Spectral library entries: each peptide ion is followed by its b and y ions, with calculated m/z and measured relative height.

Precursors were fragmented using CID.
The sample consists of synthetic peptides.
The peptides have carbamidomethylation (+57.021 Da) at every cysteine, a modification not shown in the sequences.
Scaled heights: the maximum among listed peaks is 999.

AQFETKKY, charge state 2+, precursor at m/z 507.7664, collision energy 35
182.081 130 y1
200.103 280 b2
310.176 130 y2
347.171 60 b3
353.182 10 b6 2+
408.219 280 y6 2+
417.229 190 b7 2+
438.271 40 y3
472.248 130 y7 2+
476.214 999 b4
539.319 140 y4
577.262 70 b5
668.361 180 y5
705.357 50 b6
815.430 689 y6
833.452 120 b7

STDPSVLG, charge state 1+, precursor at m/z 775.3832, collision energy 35
472.277 190 y5
488.199 20 b5
587.267 949 b6
700.351 999 b7

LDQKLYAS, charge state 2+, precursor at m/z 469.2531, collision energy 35
177.087 230 y2
229.118 519 b2
340.150 120 y3
355.198 210 y6 2+
357.177 140 b3
381.213 40 b6 2+
412.711 40 y7 2+
416.732 659 b7 2+
453.234 60 y4
485.272 90 b4
581.329 320 y5
598.356 210 b5
709.388 999 y6
761.419 549 b6
824.415 260 y7
832.456 719 b7

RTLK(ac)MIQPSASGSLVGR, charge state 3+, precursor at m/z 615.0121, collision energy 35
175.119 10 y1
186.124 10 b3 2+
232.140 110 y2
258.156 10 b2
271.176 30 b4 2+
331.209 100 y3
336.697 100 b5 2+
338.193 20 y7 2+
371.240 90 b3
373.711 80 y8 2+
393.239 410 b6 2+
417.227 10 y9 2+
444.293 90 y4
457.268 609 b7 2+
465.754 999 y10 2+
505.794 150 b8 2+
529.783 300 y11 2+
531.325 60 y5
541.346 250 b4
549.310 150 b9 2+
584.829 310 b10 2+
586.325 140 y12 2+
588.346 609 y6
628.345 160 b11 2+
651.845 70 y13 2+
656.856 80 b12 2+
672.386 470 b5
675.378 190 y7
700.372 100 b13 2+
736.898 20 y14 2+
746.416 100 y8
756.914 150 b14 2+
785.470 170 b6
793.440 20 y15 2+
806.448 250 b15 2+
833.448 70 y9
834.959 80 b16 2+
913.529 769 b7
930.500 909 y10
1010.582 20 b8
1058.559 110 y11
1097.614 10 b9
1168.651 20 b10